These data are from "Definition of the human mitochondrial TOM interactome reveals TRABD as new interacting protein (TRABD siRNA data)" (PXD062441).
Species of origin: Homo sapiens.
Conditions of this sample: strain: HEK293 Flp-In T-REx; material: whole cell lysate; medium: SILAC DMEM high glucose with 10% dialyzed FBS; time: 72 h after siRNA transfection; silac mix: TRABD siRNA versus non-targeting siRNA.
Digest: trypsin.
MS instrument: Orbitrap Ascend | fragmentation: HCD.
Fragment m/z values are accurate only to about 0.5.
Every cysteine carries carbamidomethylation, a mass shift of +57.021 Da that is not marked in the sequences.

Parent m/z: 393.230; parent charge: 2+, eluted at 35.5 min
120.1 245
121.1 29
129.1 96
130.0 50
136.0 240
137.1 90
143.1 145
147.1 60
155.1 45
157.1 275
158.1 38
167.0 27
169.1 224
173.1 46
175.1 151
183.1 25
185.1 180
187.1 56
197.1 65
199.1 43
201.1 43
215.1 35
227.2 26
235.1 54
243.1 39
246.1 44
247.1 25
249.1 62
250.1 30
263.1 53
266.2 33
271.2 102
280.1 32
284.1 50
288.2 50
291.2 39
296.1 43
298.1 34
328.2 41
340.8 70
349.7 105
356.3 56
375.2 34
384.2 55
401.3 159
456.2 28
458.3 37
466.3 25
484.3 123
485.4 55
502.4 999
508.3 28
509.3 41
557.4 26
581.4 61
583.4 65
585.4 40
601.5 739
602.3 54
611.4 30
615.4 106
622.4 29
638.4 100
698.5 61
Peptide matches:
- FGPSLVR(+10.01)	moderate, 80%
- anything else	very low, 20%
Identified fragments: 185.1 = y1+, 187.1 = b2-H2O+, 466.3 = y4-H2O+, 484.3 = y4+, 502.4 = b5+, 581.4 = y5+, 583.4 = b6-H2O+, 601.5 = b6+, 602.3 = b6+ 13C, 638.4 = y6+